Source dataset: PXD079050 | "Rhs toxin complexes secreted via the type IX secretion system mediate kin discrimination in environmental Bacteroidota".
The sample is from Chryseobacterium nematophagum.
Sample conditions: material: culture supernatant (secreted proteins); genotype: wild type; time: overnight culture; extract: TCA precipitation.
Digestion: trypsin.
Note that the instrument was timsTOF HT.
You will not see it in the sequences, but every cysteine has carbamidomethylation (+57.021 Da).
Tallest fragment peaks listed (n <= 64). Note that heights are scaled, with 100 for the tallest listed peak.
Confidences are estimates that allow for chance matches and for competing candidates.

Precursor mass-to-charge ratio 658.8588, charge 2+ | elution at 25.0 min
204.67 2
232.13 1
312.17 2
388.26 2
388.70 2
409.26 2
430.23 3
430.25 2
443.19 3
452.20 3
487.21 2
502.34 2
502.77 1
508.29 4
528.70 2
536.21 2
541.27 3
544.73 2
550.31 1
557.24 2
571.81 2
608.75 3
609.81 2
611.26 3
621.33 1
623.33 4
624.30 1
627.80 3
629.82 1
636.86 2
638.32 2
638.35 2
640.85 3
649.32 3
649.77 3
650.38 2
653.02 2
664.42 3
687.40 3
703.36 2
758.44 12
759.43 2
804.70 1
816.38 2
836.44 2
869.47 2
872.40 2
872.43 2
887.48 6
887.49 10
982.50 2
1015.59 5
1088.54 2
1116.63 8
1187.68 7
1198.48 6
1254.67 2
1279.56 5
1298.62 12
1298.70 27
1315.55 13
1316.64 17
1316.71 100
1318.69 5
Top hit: Q[+0.9840]ATKEAGEIAGLK (98%)
Mods: deamidation on Q1
Formula: C56H97N15O21
Theoretical neutral mass: 1315.6983 Da
Bonds covered: 8 of 12
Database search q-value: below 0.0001
From protein: Chaperone protein DnaK (dnaK, A0A3M7LBM4)
Position in protein: 150-162
Measured neutral mass: 1315.703 Da
Stretches of unproven order: G7-E8, A10-K13
Fragment annotation:
204.67 2 n/a
232.13 1 n/a
312.17 2 n/a
388.26 2 y4
388.70 2 n/a
409.26 2 n/a
430.23 3 b4
430.25 2 n/a
443.19 3 n/a
452.20 3 n/a
487.21 2 n/a
502.34 2 n/a
502.77 1 n/a
508.29 4 y10(2+)
528.70 2 n/a
536.21 2 n/a
541.27 3 b5-18
544.73 2 n/a
550.31 1 y11-17(2+)
557.24 2 n/a
571.81 2 n/a
608.75 3 n/a
609.81 2 n/a
611.26 3 n/a
621.33 1 n/a
623.33 4 n/a
624.30 1 n/a
627.80 3 n/a
629.82 1 n/a
636.86 2 n/a
638.32 2 n/a
638.35 2 n/a
640.85 3 n/a
649.32 3 n/a
649.77 3 n/a
650.38 2 n/a
653.02 2 n/a
664.42 3 n/a
687.40 3 y7
703.36 2 n/a
758.44 12 y8
759.43 2 n/a
804.70 1 n/a
816.38 2 b8
836.44 2 n/a
869.47 2 y9-18
872.40 2 n/a
872.43 2 n/a
887.48 6 y9
887.49 10 n/a
982.50 2 b10-18
1015.59 5 y10
1088.54 2 n/a
1116.63 8 y11
1187.68 7 y12
1198.48 6 n/a
1254.67 2 n/a
1279.56 5 n/a
1298.62 12 n/a
1298.70 27 n/a
1315.55 13 n/a
1316.64 17 n/a
1316.71 100 parent
1318.69 5 n/a